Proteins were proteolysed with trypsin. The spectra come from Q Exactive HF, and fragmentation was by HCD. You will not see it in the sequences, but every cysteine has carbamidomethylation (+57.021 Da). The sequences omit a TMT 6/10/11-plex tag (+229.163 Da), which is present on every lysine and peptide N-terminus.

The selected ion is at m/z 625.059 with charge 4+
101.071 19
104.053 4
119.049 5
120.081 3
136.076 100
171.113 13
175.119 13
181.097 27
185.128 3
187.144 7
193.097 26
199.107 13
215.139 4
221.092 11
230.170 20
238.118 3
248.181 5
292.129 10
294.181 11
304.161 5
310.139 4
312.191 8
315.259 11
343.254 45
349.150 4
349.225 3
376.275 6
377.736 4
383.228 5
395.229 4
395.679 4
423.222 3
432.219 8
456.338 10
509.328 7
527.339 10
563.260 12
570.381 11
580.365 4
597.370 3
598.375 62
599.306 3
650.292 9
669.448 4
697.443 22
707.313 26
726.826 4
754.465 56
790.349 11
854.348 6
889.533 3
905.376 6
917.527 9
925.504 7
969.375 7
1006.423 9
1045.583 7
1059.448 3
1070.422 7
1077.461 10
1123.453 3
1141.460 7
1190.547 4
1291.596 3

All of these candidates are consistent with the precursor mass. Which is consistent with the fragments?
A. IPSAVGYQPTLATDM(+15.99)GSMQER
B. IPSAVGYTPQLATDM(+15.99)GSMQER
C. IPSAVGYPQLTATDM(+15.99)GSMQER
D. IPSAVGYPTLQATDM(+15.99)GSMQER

A, i.e. IPSAVGYQPTLATDM(+15.99)GSMQER.

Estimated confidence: near certain
Peak assignments: 136.08 is imm. Y, 598.38 is b4, 754.47 is b6, 343.25 is b1, 181.10 is int PT-18, 193.10 is int GY-28, 707.31 is y6, 697.44 is b5, 230.17 is whole tag, 101.07 is imm. Q, 175.12 is y1, 199.11 is int PT, 171.11 is int AV, 563.26 is y4, 790.35 is y7-64, 221.09 is int GY, 294.18 is int PTL-18, 315.26 is a1, 570.38 is a4, 292.13 is int YQ, 527.34 is b3, 1077.46 is y10-64, 1006.42 is y9-64, 650.29 is y5, 917.53 is b7, 432.22 is y3, 312.19 is int PTL, 1070.42 is y9, 509.33 is b3-18, 187.14 is int TL-28, 969.38 is y8, 1045.58 is b8, 1141.46 is y10, 905.38 is y8-64, 854.35 is y7, 304.16 is y2, 383.23 is int PTLA, 669.45 is a5, 349.15 is int GYQ, 1190.55 is y11-64, 726.83 is y13^2+, 104.05 is imm. M, 580.37 is b4-18, 215.14 is int TL, 599.31 is int PTLATD, 889.53 is a7, 1123.45 is y10-18, 1291.60 is y12-64, 185.13 is int LA